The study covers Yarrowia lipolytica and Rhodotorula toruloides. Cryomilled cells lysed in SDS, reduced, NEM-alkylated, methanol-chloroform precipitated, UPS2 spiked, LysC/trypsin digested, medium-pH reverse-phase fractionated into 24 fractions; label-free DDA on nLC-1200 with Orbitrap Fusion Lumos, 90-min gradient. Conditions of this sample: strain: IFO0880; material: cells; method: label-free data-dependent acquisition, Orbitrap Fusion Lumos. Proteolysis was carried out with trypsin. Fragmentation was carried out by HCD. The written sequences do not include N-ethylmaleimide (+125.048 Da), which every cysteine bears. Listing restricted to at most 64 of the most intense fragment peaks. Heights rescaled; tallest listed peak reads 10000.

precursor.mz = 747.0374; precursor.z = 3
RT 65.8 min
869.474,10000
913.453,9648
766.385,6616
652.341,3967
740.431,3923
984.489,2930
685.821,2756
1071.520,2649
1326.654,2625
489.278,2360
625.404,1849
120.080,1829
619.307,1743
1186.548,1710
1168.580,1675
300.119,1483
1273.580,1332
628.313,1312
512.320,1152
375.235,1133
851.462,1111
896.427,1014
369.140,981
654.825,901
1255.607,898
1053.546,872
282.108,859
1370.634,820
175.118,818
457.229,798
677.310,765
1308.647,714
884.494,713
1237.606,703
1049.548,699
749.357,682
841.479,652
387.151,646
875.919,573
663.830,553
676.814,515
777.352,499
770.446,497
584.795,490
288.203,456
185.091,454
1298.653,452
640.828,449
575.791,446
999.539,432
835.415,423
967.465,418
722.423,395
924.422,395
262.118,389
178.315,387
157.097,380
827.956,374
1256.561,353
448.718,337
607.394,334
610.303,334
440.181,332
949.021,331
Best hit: ERLLLDEPSDSAFNYNSIR
Conf.: firm, 99%
Other contenders: none in contention
Calculated mass: 2238.0917 Da
Explained intensity: 92%
Precursor neutral mass: 2238.090 Da
Order not shown by the fragments: E1-L4
Peak identities:
869.474,10000 [b7+]
913.453,9648 [y7+]
766.385,6616 [y6+]
652.341,3967 [y5+]
740.431,3923 [b6+]
984.489,2930 [y8+]
685.821,2756 [y12++]
1071.520,2649 [y9+]
1326.654,2625 [b12+]
489.278,2360 [y4+]
625.404,1849 [b5+]
120.080,1829 [Imm-F]
619.307,1743 [b11-H2O++]
1186.548,1710 [y10+]
1168.580,1675 [b10+]
300.119,1483 [int(PSD)]
1273.580,1332 [y11+]
628.313,1312 [b11++]
512.320,1152 [b4+]
375.235,1133 [y3+]
851.462,1111 [b7-H2O+]
896.427,1014 [y7-NH3+]
369.140,981 [n/a]
654.825,901 [b12-H2O++]
1255.607,898 [b11+]
1053.546,872 [n/a]
282.108,859 [int(PSD-H2O)]
1370.634,820 [y12+]
175.118,818 [y1+]
457.229,798 [y7++]
677.310,765 [y12-NH3++]
1308.647,714 [b12-H2O+]
884.494,713 [n/a]
1237.606,703 [b11-H2O+]
1049.548,699 [n/a]
749.357,682 [y6-NH3+]
841.479,652 [a7+]
387.151,646 [int(PSDS)]
875.919,573 [b15++]
663.830,553 [b12++]
676.814,515 [y12-H2O++]
777.352,499 [n/a]
770.446,497 [n/a]
584.795,490 [b10++]
288.203,456 [y2+]
185.091,454 [int(PS)]
1298.653,452 [a12+]
640.828,449 [n/a]
575.791,446 [b10-H2O++]
999.539,432 [n/a]
835.415,423 [n/a]
967.465,418 [y8-NH3+]
722.423,395 [b6-H2O+]
924.422,395 [b16-NH3++]
262.118,389 [int(FN)]
178.315,387 [n/a]
157.097,380 [int(PS-CO)]
827.956,374 [n/a]
1256.561,353 [y11-NH3+]
448.718,337 [y7-NH3++]
607.394,334 [b5-H2O+]
610.303,334 [n/a]
440.181,332 [n/a]
949.021,331 [n/a]